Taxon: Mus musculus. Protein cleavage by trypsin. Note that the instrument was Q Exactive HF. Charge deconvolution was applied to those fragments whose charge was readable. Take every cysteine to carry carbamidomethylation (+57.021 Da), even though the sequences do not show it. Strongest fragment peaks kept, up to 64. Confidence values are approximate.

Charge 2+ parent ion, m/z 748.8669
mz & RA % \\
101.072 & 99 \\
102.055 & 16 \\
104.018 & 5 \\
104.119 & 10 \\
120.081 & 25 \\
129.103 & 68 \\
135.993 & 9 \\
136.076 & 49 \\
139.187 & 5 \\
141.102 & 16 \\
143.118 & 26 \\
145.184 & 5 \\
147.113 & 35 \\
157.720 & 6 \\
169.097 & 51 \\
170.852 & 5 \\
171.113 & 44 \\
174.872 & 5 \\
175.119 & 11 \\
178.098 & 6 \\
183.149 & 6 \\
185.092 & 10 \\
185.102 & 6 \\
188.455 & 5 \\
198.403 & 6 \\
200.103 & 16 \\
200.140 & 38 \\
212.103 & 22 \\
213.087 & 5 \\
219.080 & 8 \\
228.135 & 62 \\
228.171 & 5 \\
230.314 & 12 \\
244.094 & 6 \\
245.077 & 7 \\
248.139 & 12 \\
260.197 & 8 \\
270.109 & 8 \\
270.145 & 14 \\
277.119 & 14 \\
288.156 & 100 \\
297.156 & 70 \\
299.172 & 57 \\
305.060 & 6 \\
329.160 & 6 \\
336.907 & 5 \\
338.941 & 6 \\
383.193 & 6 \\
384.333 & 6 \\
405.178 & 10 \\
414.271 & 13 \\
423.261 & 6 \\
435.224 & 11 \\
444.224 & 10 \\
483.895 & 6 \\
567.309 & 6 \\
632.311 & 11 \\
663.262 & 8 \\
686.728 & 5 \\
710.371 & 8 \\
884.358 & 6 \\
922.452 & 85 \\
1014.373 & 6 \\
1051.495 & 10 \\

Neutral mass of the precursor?
(m/z − 1.00728) × 2 = 1495.719 Da.

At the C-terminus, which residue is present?
Lysine, written K.

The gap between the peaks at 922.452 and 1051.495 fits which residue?
A gap of 129.043 fits glutamate (E), residue mass 129.043.

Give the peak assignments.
{"y1": 147.113, "y2": 260.197, "y3": 423.261, "y6": 710.371, "y8": 922.452, "y9": 1051.495, "b2": 171.113, "b3": 299.172, "y1-H2O": 129.103, "a2": 143.118, "internal-QFE": 405.178, "internal-PDSAEY": 663.262, "imm. Q": 101.072, "imm. E": 102.055, "imm. F": 120.081, "imm. Y": 136.076}

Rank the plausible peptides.
VAQFEPDSAEYIK [0.99]